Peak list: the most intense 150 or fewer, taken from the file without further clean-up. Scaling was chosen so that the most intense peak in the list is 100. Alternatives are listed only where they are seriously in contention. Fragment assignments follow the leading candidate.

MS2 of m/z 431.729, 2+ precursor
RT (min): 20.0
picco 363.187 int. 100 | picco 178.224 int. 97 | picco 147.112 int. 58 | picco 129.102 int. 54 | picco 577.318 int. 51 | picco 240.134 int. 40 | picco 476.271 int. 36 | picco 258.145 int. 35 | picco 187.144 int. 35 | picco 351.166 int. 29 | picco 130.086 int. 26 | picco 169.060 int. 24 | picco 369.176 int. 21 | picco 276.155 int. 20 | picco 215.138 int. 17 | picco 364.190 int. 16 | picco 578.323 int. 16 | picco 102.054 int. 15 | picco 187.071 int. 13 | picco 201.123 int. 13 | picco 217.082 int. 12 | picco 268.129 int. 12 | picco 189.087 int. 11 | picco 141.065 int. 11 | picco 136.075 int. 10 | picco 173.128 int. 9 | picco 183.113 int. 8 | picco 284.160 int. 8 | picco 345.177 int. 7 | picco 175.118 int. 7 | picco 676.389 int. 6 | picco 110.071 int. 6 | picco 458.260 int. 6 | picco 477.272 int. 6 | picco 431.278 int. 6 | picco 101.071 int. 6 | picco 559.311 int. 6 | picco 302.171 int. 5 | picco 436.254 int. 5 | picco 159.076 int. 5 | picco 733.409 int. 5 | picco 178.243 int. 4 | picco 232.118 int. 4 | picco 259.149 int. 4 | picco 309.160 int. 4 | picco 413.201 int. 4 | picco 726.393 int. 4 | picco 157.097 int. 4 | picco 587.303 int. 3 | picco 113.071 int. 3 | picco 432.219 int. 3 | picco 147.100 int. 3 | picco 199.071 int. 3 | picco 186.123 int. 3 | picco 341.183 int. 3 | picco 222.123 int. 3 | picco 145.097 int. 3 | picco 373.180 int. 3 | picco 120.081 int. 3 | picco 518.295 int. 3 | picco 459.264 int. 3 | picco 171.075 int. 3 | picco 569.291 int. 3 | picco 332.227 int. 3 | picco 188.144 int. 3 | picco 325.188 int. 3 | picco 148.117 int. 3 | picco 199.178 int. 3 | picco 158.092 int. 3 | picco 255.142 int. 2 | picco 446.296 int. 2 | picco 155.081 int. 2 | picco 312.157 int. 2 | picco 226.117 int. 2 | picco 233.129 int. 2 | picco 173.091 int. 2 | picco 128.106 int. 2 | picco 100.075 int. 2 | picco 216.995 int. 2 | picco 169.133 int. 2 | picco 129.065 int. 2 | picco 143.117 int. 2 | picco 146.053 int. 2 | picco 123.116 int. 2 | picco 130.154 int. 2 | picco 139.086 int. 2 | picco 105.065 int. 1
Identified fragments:
a1: 102.054
y1-H2O: 129.102
y1-NH3: 130.086
y1: 147.112
y1 isotope: 148.117
internal GV: 157.097
a2: 159.076
b2-H2O: 169.060
internal VT-CO: 173.128
internal VT-H2O: 183.113
b2: 187.071
internal TL-CO: 187.144
internal TL-CO isotope: 188.144
internal SE-CO: 189.087
internal SE-H2O: 199.071
internal VT: 201.123
internal TL: 215.138
internal SE: 217.082
a3: 258.145
a3 isotope: 259.149
b3-H2O: 268.129
y2: 276.155
internal TLS-H2O: 284.160
internal TLS: 302.171
y3-H2O: 345.177
y3: 363.187
y3 isotope: 364.190
b4-H2O: 369.176
y4-H2O: 458.260
y4-H2O isotope: 459.264
y4: 476.271
y4 isotope: 477.272
y5-H2O: 559.311
b6-H2O: 569.291
y5: 577.318
y5 isotope: 578.323
b6: 587.303
y6: 676.389
y7: 733.409
Best candidate: EGVTLSEK (very high, 99%)
PTMs: none; Formula: C36H63N9O15; Monoisotopic mass: 861.4444 Da; Matched intensity: 68%; Bonds covered: 7 of 7; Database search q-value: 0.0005

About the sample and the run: organism=Arabidopsis thaliana. The study asks whether the Arabidopsis histone chaperone ASF1 works with the HIRA (H3.3) or CAF-1 (H3.1) deposition pathway. Immunoprecipitation-mass spectrometry of tagged ASF1A and ASF1B from inflorescences identified interacting proteins, alongside genetic, chromatin and transcriptomic analyses of asf1 mutants. Sample conditions: strain: Col-0; method: IP-MS, 140 min gradient, Orbitrap. Protease for the digest: trypsin. Peptide fragmentation: HCD.